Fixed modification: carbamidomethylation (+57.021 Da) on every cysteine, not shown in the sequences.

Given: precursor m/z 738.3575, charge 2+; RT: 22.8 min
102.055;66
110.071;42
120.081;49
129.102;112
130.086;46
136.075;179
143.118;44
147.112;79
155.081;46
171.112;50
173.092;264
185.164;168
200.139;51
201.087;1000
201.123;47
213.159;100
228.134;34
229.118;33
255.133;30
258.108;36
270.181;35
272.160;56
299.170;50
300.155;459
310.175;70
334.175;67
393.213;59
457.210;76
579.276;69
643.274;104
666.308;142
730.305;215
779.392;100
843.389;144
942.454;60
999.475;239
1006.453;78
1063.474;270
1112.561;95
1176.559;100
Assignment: AEVLGYLSGEM[+15.9949]YK [high, 99%]
PTMs: oxidation on M11
Molecular formula: C66H102N14O22S
Theoretical neutral mass: 1474.7014 Da
Share of listed intensity explained: 93%
Residues whose order the peaks leave open: A1-E2, G9-E10
Identified fragments: y1 = 147.112; y2 = 310.175; y3 = 457.210; y5 = 643.274; y6 = 730.305; y7 = 843.389; y8 = 1006.453; y9 = 1063.474; y10 = 1176.559; b2 = 201.087; b3 = 300.155; y1-H2O = 129.102; y1-NH3 = 130.086; y3-CH4SO = 393.213; y5-CH4SO = 579.276; y6-CH4SO = 666.308; y7-CH4SO = 779.392; y8-CH4SO = 942.454; y9-CH4SO = 999.475; y10-CH4SO = 1112.561; a2 = 173.092; a3 = 272.160; internal LG-CO = 143.118; internal LG = 171.112; internal VL-CO = 185.164; internal LS = 201.123; internal VL = 213.159; internal EV = 229.118; internal VLG = 270.181; internal LGY = 334.175; imm(E) = 102.055; imm(Y) = 136.075

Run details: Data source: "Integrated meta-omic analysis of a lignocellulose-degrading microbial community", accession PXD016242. Recorded for this sample: organism: SEM1b microbial consortium (Ruminiclostridium thermocellum, Coprothermobacter proteolyticus, Methanothermobacter thermautotrophicus and others); material: cells from culture; medium: spruce cellulose medium; time: 18 h. enzyme=trypsin. The fragmentation method was HCD, and the measurements were made on Q Exactive.